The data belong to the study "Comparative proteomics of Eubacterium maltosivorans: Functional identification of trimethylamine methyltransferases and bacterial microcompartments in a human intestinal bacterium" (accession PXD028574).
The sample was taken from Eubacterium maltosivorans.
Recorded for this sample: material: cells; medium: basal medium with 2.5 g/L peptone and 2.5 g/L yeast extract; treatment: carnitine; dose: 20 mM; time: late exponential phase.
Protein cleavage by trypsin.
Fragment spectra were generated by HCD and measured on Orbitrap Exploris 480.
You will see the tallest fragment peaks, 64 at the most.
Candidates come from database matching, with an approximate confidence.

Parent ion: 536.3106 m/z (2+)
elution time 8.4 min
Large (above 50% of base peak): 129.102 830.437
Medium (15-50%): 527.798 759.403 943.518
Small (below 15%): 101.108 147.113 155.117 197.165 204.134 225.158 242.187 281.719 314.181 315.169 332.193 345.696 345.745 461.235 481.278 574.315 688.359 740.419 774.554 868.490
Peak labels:
  147.113 y1 +K
  204.134 y2 +G
  332.193 y3 +Q
  461.235 y4 +E
  574.315 y5 +I
  688.359 y6 +N
  759.403 y7 +A
  830.437 y8 +A
  943.518 y9 +L
  242.187 b2 +KL
  740.419 b7
  868.490 b8 +Q
  129.102 y1-H2O
  314.181 y3-H2O
  315.169 y3-NH3
  225.158 b2-NH3
  481.278 b5-NH3
  101.108 a1
  527.798 parent-NH3 2+
Matches:
1. KLAANIEQGK - 0.99
Mods: none; Formula: C46H82N14O15; Share of listed intensity explained: 91%; Bonds covered: 9 of 9; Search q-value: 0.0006; Species: Eubacterium maltosivorans